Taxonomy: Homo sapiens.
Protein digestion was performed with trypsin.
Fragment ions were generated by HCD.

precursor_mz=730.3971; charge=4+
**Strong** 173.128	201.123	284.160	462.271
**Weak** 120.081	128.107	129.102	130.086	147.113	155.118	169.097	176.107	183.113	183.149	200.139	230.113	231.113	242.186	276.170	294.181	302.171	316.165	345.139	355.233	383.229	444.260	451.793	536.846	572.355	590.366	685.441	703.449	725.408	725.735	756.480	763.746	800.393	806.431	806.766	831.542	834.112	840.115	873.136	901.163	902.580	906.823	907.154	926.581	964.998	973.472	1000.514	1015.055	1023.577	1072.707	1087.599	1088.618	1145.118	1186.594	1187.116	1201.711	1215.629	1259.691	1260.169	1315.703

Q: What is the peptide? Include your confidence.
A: SITVTQDEGIRPSTTMEGLAKLKPAFK
Reliability: confident
Also possible: none in contention

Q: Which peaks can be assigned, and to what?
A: 173.128: a2; 462.271: y4; 201.123: b2; 284.160: b3-H2O; 129.102: y1-H2O; 840.115: y23+++; 302.171: b3; 703.449: y6; 907.154: y25+++ 13C; 902.580: y8; 831.542: y7; 590.366: y5; 294.181: y2; 383.229: b4-H2O; 536.846: y10++; 230.113: int(TQ); 147.113: y1; 120.081: immonium F; 444.260: y4-H2O; 906.823: y25+++; 316.165: int(PAF); 200.139: int(AK); 806.766: y22+++ 13C; 169.097: int(PA); 451.793: y8++; 873.136: y24+++; 1087.599: y20++; 763.746: y21+++; 130.086: y1-NH3; 725.408: y20+++; 345.139: int(TQD); 1145.118: y21++; 276.170: y2-H2O; 806.431: y22+++; 183.113: y3++; 242.186: int(KL)

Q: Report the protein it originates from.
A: 3-ketoacyl-CoA thiolase, peroxisomal (ACAA1, P09110), residues 239 to 265.

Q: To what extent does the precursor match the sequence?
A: Using the theoretical m/z of 730.3968, one obtains an error of +0.3 ppm.

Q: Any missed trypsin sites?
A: 1 found, after K21.

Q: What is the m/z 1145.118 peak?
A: The m/z 1145.118 peak is y21++, meaning the last 21 residues (DEGIRPSTTMEGLAKLKPAFK), charge 2+.